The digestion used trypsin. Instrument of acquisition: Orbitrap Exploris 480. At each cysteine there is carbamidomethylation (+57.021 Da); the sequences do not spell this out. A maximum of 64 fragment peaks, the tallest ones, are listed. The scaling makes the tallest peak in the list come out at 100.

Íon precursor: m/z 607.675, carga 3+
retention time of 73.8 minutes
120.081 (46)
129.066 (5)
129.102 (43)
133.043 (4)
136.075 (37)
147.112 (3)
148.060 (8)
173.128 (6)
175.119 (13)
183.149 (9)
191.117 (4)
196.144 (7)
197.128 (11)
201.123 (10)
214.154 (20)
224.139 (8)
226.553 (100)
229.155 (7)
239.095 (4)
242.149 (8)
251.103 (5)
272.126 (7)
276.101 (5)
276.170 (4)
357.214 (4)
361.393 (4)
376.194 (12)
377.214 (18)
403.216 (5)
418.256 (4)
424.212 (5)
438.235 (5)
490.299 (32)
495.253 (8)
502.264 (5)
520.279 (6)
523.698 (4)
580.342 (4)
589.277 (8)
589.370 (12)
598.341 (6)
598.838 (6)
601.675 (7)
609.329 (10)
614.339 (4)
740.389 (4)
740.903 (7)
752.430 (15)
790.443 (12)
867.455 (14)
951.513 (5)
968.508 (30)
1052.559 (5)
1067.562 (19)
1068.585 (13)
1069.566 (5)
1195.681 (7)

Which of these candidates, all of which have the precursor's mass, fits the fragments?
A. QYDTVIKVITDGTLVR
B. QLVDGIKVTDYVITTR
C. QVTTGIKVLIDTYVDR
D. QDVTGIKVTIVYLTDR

Candidate B. Matches (b and y ions) = 1 for A, 14 for B, 1 for C and 1 for D.

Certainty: confident, 99%
What each peak is: 136.075 [immonium Y], 490.299 [y4], 968.508 [y8], 214.154 [a2], 1067.562 [y9], 377.214 [y3], 752.430 [y6], 867.455 [y7], 175.119 [y1], 589.370 [y5], 790.443 [y14++], 201.123 [internal VT], 609.329 [b6-NH3], 242.149 [b2], 495.253 [b5-H2O], 224.139 [b2-H2O], 272.126 [internal VDG], 1195.681 [y10], 740.903 [y13++], 601.675 [precursor-H2O+++], 598.838 [y10++ isotope], 598.341 [y10++], 173.128 [internal VT-CO], 1052.559 [b10-NH3], 438.235 [b4-H2O], 418.256 [b8-H2O++], 276.170 [y2]